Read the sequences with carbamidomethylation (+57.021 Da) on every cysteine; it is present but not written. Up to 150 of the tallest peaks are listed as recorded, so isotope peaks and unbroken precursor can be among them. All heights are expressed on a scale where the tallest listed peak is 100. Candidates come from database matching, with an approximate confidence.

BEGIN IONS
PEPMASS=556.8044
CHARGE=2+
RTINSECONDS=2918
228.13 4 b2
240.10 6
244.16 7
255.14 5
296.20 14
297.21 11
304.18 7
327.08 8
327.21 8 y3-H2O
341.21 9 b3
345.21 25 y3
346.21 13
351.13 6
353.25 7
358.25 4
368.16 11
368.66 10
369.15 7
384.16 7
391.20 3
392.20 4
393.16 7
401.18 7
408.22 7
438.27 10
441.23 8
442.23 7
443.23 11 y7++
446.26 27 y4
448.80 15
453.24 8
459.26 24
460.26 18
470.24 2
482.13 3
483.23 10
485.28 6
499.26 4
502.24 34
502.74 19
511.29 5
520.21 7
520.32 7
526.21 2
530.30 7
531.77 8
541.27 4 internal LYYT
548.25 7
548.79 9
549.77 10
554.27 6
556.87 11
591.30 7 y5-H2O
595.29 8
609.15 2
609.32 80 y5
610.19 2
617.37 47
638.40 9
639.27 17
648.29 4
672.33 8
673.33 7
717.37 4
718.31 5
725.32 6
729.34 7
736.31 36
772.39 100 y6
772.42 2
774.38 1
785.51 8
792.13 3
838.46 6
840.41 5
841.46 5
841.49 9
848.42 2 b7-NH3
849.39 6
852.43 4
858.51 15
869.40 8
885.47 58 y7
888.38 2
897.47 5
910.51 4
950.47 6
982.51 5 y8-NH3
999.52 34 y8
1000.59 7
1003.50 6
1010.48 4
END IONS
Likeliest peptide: LNLYYTPTK - very strong
Mods: none
Elemental formula: C53H81N11O15
Calculated monoisotopic mass: 1111.5914 Da
Error: +2.6 ppm
Share of listed intensity explained: 36%
Backbone bonds with an ion: 6 of 8
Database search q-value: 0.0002
Precursor neutral mass: 1111.594 Da

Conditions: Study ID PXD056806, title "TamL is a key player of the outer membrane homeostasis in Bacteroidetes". Sample source (organism): Flavobacterium johnsoniae. Conditions of this sample: medium: CYE medium. The proteins had been digested by trypsin. Spectrometer: timsTOF Pro.